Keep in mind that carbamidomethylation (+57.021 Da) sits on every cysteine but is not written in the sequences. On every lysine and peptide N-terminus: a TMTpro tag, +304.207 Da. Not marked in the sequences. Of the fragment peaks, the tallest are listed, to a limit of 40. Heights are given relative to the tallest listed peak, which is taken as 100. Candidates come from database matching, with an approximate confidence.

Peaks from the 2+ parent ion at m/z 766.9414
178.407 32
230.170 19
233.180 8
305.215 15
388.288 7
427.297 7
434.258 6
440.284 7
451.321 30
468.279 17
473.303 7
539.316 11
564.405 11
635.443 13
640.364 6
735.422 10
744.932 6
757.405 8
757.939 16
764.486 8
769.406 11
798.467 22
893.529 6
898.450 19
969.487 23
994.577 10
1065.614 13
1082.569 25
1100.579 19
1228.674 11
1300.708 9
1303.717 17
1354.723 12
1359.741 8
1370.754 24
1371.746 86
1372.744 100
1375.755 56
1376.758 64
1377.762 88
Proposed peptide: YATEEALK (confident)
PTMs: only the fixed ones | Formula: C57[13C]14H115N11[15N]4O21 | Monoisotopic mass: 1531.8743 Da | Precursor error: -3.9 ppm | Protein: Ubiquitin-conjugating enzyme E2 H (UBE2H, P62256) | Neutral mass: 1531.868 Da | Stretches of unproven order: none
Fragment assignments: y1 = 451.321; b7 = 1082.569; b6 = 969.487; b5 = 898.450; b1 = 468.279; prec-18^2+ = 757.939; tag ion = 305.215; y3 = 635.443; y7 = 1065.614; y2 = 564.405; b2 = 539.316; b4 = 769.406; y6 = 994.577; y4 = 764.486; a1 = 440.284; b3 = 640.364; y5 = 893.529

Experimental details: Species: Homo sapiens. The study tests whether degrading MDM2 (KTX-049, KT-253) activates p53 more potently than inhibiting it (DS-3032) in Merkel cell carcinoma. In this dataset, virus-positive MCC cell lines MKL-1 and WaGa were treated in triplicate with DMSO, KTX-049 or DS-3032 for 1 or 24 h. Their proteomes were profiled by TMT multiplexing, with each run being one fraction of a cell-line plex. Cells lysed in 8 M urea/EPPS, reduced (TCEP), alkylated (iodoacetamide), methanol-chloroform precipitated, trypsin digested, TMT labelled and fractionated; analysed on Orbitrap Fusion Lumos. The enzyme used for digestion was trypsin. Instrument: Orbitrap Fusion Lumos; fragmentation: HCD.